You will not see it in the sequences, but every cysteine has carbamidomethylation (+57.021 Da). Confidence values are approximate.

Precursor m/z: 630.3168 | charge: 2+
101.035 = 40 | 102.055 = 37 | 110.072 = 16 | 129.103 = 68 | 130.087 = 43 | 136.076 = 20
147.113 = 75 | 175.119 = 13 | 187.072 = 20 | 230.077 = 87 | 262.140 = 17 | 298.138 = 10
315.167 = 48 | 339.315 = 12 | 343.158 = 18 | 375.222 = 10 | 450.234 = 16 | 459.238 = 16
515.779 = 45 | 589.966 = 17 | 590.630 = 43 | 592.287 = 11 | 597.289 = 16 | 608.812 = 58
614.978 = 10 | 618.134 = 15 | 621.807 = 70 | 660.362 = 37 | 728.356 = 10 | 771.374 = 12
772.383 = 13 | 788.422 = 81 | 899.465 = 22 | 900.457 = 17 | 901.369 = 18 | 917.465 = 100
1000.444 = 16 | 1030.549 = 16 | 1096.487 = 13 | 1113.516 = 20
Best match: (+43.01)-GEIEQERIDK - 0.80 / (+43.01)-GEIEQERLDK - 0.20
Precursor neutral mass: 1258.619 Da
Peaks accounted for (first sequence):
101.035 = 40 b1+ | 102.055 = 37 imm. E | 110.072 = 16 unassigned | 129.103 = 68 y1-H2O+ | 130.087 = 43 y1-NH3+ | 136.076 = 20 unassigned
147.113 = 75 y1+ | 175.119 = 13 unassigned | 187.072 = 20 unassigned | 230.077 = 87 b2+ | 262.140 = 17 y2+ | 298.138 = 10 unassigned
315.167 = 48 a3+ | 339.315 = 12 unassigned | 343.158 = 18 b3+ | 375.222 = 10 y3+ | 450.234 = 16 y7-H2O++ | 459.238 = 16 y7++
515.779 = 45 y8++ | 589.966 = 17 unassigned | 590.630 = 43 unassigned | 592.287 = 11 unassigned | 597.289 = 16 unassigned | 608.812 = 58 unassigned
614.978 = 10 unassigned | 618.134 = 15 unassigned | 621.807 = 70 precursor-NH3++ | 660.362 = 37 y5+ | 728.356 = 10 unassigned | 771.374 = 12 unassigned
772.383 = 13 unassigned | 788.422 = 81 y6+ | 899.465 = 22 y7-H2O+ | 900.457 = 17 unassigned | 901.369 = 18 unassigned | 917.465 = 100 y7+
1000.444 = 16 unassigned | 1030.549 = 16 y8+ | 1096.487 = 13 b9-NH3+ | 1113.516 = 20 b9+

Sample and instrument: Species: Homo sapiens. Sample details: strain: U2OS; treatment: hydroxyurea; time: 24 h; extract: His10-SUMO-2 conjugate purification (denaturing). For digestion, trypsin was used. Ion dissociation was performed by HCD.